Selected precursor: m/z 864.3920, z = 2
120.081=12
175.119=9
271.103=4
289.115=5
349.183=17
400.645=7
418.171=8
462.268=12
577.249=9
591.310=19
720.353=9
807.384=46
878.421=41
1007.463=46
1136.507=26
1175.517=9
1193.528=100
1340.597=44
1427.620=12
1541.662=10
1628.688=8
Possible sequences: {"VSGGSFGEEASEEISSR": "99%"}
Modified residues: none
Chemical formula: C70H110N20O31
Share of listed intensity explained: 92%
Backbone bonds with an ion: 13 of 16
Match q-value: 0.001
Protein match: Seminal vesicle secretory protein 4 (Svs4, P02783)
Position in protein: 62-78
Protein's organism: Rattus norvegicus
Order taken from the database: V1-S2
Identified fragments: {"1193.528": "y11", "1007.463": "y9", "807.384": "y7", "1340.597": "y12", "878.421": "y8", "1136.507": "y10", "591.310": "y5", "349.183": "y3", "462.268": "y4", "1427.620": "y13", "120.081": "Imm-F", "1541.662": "y15", "1175.517": "y11-H2O", "720.353": "y6", "175.119": "y1", "289.115": "internal SGGS"}

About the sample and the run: Species: Rattus norvegicus. Digestion was done with trypsin.